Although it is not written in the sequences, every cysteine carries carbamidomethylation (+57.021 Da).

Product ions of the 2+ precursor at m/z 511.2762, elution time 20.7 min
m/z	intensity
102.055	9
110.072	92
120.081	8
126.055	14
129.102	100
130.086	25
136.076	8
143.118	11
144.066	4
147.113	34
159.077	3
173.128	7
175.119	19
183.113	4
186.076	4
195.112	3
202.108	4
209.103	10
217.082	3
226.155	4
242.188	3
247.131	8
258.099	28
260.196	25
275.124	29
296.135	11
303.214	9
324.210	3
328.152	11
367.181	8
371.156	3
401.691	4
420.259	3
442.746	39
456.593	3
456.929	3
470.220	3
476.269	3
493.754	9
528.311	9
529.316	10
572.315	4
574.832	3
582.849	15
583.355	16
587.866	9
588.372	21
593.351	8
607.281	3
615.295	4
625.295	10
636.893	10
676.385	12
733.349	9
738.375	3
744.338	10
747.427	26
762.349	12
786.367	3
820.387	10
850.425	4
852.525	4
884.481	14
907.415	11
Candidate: HHASISELK [99%]
Modified residues: none
Chemical formula: C44H72N14O14
Theoretical neutral mass: 1020.5352 Da
Precursor mass error: +2.5 ppm
Cleavages seen: 6 of 8
Source protein: Protein 4.1 (EPB41, P11171)
Taxon: Homo sapiens
Labelled peaks: 102.055 Imm-E; 110.072 Imm-H; 129.102 y1-H2O; 130.086 y1-NH3; 147.113 y1; 159.077 int AS; 209.103 int HA; 217.082 int SE; 242.188 y2-H2O; 247.131 a2; 260.196 y2; 275.124 b2; 296.135 int HAS; 328.152 b3-H2O; 442.746 y8 2+; 476.269 y4; 615.295 b6-H2O; 676.385 y6; 744.338 b7-H2O; 747.427 y7; 762.349 b7; 884.481 y8

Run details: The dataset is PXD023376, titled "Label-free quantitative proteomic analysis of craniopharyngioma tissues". organism=Homo sapiens. The sample: material: tumor tissue; clinical group: papillary craniopharyngioma. The sample was digested using trypsin. The fragmentation method was HCD, and the measurements were made on Q Exactive Plus.